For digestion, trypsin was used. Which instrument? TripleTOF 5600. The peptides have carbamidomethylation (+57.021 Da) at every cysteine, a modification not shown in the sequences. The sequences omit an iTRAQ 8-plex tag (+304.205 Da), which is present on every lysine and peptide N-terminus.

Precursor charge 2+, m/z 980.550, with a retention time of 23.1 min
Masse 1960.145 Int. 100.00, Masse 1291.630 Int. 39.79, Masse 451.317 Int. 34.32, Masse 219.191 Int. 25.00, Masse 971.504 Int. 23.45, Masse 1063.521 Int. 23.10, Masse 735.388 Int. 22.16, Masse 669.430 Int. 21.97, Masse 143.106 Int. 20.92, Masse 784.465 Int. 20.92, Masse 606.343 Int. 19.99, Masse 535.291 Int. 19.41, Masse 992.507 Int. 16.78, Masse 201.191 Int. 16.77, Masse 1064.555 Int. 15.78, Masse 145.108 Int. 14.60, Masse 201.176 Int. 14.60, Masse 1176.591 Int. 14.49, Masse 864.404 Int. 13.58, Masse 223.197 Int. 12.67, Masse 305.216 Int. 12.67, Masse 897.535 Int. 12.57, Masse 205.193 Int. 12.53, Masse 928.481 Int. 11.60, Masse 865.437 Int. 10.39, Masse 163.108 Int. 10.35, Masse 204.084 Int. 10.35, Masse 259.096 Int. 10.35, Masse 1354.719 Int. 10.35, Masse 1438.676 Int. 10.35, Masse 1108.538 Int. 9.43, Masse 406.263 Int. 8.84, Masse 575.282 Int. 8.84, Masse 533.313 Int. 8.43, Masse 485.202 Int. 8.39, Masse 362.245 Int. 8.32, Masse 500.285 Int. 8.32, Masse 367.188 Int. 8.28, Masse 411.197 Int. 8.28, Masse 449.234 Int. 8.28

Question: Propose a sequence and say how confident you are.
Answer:
1. TEAEEQALDFAK	confident, 99%

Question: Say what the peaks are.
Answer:
cleaved tag 305.22
b1 406.26
y1 451.32
b3 606.34
y3 669.43
b4 735.39
y4 784.47
y5 897.54
prec-H2O(2+) 971.50
b7 1063.52
b8 1176.59
b9 1291.63
y9 1354.72
b10 1438.68

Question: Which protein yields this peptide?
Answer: Cinnamoyl-CoA reductase (DS421_19g636730, A0A6B9V3N5), residues 170 to 181 (shared; other genes: 1).